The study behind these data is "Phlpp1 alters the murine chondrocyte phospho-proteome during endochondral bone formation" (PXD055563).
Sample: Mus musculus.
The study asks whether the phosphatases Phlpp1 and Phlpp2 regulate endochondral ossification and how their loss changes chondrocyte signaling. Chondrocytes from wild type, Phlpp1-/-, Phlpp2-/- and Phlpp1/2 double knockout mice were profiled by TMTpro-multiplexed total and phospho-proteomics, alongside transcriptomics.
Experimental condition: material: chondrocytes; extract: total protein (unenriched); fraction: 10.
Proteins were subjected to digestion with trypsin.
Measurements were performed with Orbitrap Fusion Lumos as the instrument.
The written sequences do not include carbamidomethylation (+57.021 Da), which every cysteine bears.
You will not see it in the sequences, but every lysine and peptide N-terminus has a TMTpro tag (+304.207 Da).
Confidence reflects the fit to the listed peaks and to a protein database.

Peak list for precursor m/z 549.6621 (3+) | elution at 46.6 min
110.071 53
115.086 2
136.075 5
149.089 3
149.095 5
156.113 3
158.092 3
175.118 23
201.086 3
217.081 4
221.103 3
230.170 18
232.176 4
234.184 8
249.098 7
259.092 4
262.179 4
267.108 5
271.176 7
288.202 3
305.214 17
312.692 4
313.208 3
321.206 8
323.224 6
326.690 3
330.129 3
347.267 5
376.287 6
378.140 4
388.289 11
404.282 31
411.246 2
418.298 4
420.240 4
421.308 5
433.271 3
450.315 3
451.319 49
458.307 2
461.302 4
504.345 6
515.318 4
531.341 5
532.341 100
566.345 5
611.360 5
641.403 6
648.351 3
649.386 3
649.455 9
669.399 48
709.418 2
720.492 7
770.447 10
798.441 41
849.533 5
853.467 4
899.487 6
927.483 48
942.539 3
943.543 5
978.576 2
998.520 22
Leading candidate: VQHEEAVVK
Certainty: 0.99
Elemental formula: C61[13C]14H125N15[15N]4O21
Cleavages seen: 7 of 8
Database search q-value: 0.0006
From protein: Structural maintenance of chromosomes protein 4 (Smc4, Q8CG47)
Position in protein: 796-804
Taxon: Mus musculus
Measured neutral mass: 1645.964 Da
Marked peaks:
110.071 53 immonium H
115.086 2 unassigned
136.075 5 unassigned
149.089 3 unassigned
149.095 5 unassigned
156.113 3 unassigned
158.092 3 unassigned
175.118 23 unassigned
201.086 3 internal EA
217.081 4 unassigned
221.103 3 unassigned
230.170 18 unassigned
232.176 4 unassigned
234.184 8 unassigned
249.098 7 internal HE-H2O
259.092 4 internal EE
262.179 4 unassigned
267.108 5 internal HE
271.176 7 unassigned
288.202 3 unassigned
305.214 17 whole tag
312.692 4 unassigned
313.208 3 unassigned
321.206 8 unassigned
323.224 6 unassigned
326.690 3 b3-NH3²⁺
330.129 3 internal EEA
347.267 5 unassigned
376.287 6 a1
378.140 4 unassigned
388.289 11 unassigned
404.282 31 b1
411.246 2 unassigned
418.298 4 unassigned
420.240 4 unassigned
421.308 5 unassigned
433.271 3 unassigned
450.315 3 unassigned
451.319 49 y1
458.307 2 unassigned
461.302 4 unassigned
504.345 6 a2
515.318 4 b2-NH3
531.341 5 unassigned
532.341 100 b2
566.345 5 unassigned
611.360 5 unassigned
641.403 6 a3
648.351 3 unassigned
649.386 3 unassigned
649.455 9 y3
669.399 48 b3
709.418 2 unassigned
720.492 7 y4
770.447 10 a4
798.441 41 b4
849.533 5 y5
853.467 4 unassigned
899.487 6 a5
927.483 48 b5
942.539 3 unassigned
943.543 5 unassigned
978.576 2 y6
998.520 22 b6